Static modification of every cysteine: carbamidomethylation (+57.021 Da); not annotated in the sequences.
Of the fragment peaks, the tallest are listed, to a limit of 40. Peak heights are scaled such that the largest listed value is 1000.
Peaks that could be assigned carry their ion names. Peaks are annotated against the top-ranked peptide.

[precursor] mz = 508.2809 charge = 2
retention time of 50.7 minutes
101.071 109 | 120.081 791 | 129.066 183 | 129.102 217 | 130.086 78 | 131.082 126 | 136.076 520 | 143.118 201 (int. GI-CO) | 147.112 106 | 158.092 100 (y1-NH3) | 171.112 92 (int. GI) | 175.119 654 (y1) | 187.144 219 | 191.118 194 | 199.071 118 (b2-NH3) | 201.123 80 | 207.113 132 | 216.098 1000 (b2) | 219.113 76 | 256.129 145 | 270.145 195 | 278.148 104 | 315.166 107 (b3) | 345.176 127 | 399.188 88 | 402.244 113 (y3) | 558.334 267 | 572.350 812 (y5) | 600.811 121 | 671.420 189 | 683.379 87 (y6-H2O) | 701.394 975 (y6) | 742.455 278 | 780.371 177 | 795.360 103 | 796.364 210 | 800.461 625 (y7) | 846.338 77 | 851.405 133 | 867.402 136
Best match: TNVEGINLR
ID confidence: 99%
Calculated mass: 1014.5458 Da; Explained intensity: 49%; Cleavages seen: 5 of 8; Source protein: Protein kinase domain-containing protein (AXG93_3472s1030, A0A176WMU2); Position in protein: 48-56; Taxon: Marchantia polymorpha

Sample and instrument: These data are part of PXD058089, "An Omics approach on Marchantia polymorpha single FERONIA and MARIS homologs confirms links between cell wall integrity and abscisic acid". Organism of origin: Marchantia polymorpha. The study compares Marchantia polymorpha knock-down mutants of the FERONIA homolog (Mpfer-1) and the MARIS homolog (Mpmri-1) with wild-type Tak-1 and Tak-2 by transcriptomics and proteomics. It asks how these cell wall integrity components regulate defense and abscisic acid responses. Sample details: run type: fraction series; material: thallus with rhizoids; pooled conditions: Tak-1, Tak-2, Mpfer-1, Mpmri-1; extract: strong cation exchange fractionation; fraction: SCX fraction 7. Proteins were digested with trypsin. Recorded with HCD fragmentation (instrument: Q Exactive Plus).